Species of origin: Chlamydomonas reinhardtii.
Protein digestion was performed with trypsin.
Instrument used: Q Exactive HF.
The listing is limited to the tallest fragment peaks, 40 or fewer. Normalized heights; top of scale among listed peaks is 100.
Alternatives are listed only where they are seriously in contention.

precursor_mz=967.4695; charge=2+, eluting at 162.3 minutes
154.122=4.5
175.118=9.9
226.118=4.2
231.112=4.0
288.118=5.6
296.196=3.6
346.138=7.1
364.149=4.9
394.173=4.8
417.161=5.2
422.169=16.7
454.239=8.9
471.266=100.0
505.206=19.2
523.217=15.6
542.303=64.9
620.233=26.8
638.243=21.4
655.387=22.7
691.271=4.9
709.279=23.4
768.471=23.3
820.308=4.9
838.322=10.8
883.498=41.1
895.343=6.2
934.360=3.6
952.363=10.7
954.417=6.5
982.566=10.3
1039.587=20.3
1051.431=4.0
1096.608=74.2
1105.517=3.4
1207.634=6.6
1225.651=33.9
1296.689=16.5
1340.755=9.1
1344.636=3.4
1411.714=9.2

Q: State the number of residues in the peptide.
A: A total of 18 residues.

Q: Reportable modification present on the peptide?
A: Yes, specifically cyclisation to pyroglutamate on the N-terminus.

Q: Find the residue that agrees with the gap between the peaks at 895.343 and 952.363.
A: Here the gap is 57.020, a match for glycine (G) with its residue mass of 57.021.

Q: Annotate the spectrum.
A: 175.118 = y(1) +R, 471.266 = y(4) +PQA, 542.303 = y(5) +A, 655.387 = y(6) +L, 768.471 = y(7) +L, 883.498 = y(8) +D, 982.566 = y(9) +V, 1039.587 = y(10) +G, 1096.608 = y(11) +G, 1225.651 = y(12) +E, 1296.689 = y(13) +A, 1411.714 = y(14) +D, 422.169 = b(3) +[Gln->pyro-Glu]-QYF, 523.217 = b(4) +T, 638.243 = b(5) +D, 709.279 = b(6) +A, 838.322 = b(7) +E, 895.343 = b(8) +G, 952.363 = b(9) +G, 1051.431 = b(10) +V, 454.239 = y(4)-17, 1207.634 = y(12)-18, 505.206 = b(4)-18, 620.233 = b(5)-18, 691.271 = b(6)-18, 820.308 = b(7)-18, 934.360 = b(9)-18, 394.173 = a(3), 226.118 = PQ internal, 288.118 = TDA internal, 346.138 = FTD-18 internal, 364.149 = FTD internal, 417.161 = TDAE internal

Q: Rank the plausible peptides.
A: [Gln->pyro-Glu]-QYFTDAEGGVDLLAPQAR [0.99]